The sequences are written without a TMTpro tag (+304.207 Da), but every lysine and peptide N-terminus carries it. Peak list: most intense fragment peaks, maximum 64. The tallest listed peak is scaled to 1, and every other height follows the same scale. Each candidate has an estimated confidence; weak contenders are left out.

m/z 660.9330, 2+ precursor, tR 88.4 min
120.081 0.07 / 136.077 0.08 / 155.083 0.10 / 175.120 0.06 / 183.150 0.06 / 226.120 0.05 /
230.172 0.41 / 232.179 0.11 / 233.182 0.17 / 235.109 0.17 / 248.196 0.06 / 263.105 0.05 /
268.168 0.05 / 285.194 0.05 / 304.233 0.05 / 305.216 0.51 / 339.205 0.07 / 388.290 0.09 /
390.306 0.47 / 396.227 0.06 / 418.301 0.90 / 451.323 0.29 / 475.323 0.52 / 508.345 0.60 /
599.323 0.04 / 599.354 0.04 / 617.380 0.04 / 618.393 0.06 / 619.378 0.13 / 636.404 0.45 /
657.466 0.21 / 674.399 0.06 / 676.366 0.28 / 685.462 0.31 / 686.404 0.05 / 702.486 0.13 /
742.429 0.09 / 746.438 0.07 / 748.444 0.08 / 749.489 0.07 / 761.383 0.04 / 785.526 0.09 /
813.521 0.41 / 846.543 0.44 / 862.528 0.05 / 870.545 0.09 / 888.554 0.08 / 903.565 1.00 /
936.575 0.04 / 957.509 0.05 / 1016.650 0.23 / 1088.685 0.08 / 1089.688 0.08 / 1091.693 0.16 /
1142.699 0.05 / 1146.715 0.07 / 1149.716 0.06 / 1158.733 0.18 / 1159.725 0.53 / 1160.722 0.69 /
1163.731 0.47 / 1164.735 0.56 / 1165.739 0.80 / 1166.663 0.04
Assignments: int(GP) = 155.083, int(GPL) = 268.168, cleaved tag = 305.216, int(PLQ) = 339.205, a1+ = 390.306, int(GPLQ) = 396.227, b1+ = 418.301, y1+ = 451.323, b2+ = 475.323, y2+ = 508.345, y3-H2O+ = 618.393, y3-NH3+ = 619.378, y3+ = 636.404, a4+ = 657.466, b4+ = 685.462, y4+ = 749.489, a5+ = 785.526, b5+ = 813.521, y5+ = 846.543, b6+ = 870.545, y6+ = 903.565
Call: LGPLQGK
Conf.: very strong
Close rivals: n/a
Modifications: only the fixed ones | Error: +7.0 ppm | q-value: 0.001

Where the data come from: Source organism: Mus musculus. Recorded for this sample: run type: fraction series; material: hippocampus; fraction: 20. The digesting enzyme was trypsin. Data were collected with HCD fragmentation on Orbitrap Exploris 480.